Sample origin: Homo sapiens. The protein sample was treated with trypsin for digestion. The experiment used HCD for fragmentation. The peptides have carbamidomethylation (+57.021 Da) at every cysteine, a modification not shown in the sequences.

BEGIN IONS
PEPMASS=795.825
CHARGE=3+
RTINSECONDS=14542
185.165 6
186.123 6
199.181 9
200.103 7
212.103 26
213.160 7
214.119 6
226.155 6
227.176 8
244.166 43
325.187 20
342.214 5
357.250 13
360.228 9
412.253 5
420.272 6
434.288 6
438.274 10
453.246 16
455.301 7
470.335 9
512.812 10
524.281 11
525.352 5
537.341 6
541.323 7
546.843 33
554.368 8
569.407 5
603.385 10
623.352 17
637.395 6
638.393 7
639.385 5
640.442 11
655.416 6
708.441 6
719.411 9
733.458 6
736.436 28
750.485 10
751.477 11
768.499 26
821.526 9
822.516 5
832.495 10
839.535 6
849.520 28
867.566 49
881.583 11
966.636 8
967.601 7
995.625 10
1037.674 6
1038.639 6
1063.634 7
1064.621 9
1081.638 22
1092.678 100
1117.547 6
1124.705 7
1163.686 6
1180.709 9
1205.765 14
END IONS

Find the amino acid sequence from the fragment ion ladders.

Precursor (3+) at m/z 795.825: neutral mass 2384.453 Da.

Reading from the C-terminal end, the y series starts at water plus a proton (19.018):
y2 244.166: +225.148 = maybe K + P; order not shown
y3 357.250: +113.084 = L/I
y4 470.335: +113.085 = L/I
y5 569.407: +99.072 = V
y6 640.442: +71.035 = A
y8 881.583: +241.141 = maybe L/I + Q; order not shown
y9 995.625: +114.042 = N
y10 1092.678: +97.053 = P
y11 1205.765: +113.087 = L/I
MH+ minus the last y ion: 1179.70 = a stretch that the mass alone does not identify

b ions in order from the N-terminus, measured from a proton (1.007):
b ion 455.301: +454.294 = a stretch that the mass alone does not identify
b ion 554.368: +99.067 = V
b ion 655.416: +101.048 = T
b ion 768.499: +113.083 = L/I
b ion 839.535: +71.036 = A
b ion 967.601: +128.066 = Q
b ion 1081.638: +114.037 = maybe N, or G + G
b ion 1180.709: +99.071 = V

Together the steps give <454.294>VTLAQ<114.037>VLPN<241.141>AVLL<225.148>, with each open stretch written as its mass. Mass does not tell L from I, so L stands for either.

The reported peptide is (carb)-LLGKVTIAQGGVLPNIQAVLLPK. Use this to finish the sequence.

Gap 454.294 -> (carb)-LLGK (454.290)
Gap 114.037 -> GG (114.043)
Gap 241.141 -> IQ (241.143)
Gap 225.148 -> PK (225.148)
Whole peptide: calculated 2384.452 Da, measured 2384.453.

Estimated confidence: 0.99
Peak annotations:
244.166,y2
357.250,y3
470.335,y4
569.407,y5
640.442,y6
881.583,y8
995.625,y9
1092.678,y10
546.843,y10++
1205.765,y11
603.385,y11++
455.301,b4
554.368,b5
655.416,b6
768.499,b7
839.535,b8
420.272,b8++
967.601,b9
512.812,b10++
1081.638,b11
541.323,b11++
1180.709,b12
226.155,y2-H2O
438.274,b4-NH3
537.341,b5-NH3
638.393,b6-NH3
750.485,b7-H2O
751.477,b7-NH3
821.526,b8-H2O
822.516,b8-NH3
1063.634,b11-H2O
1064.621,b11-NH3
1163.686,b12-NH3
185.165,internal-VL-CO
186.123,internal-GK
199.181,internal-LL-CO
200.103,internal-AQ
212.103,internal-PN
213.160,internal-VL
214.119,internal-GGV
227.176,internal-LL
325.187,internal-LPN
412.253,internal-IQAV
453.246,internal-PNIQ
524.281,internal-PNIQA
623.352,internal-PNIQAV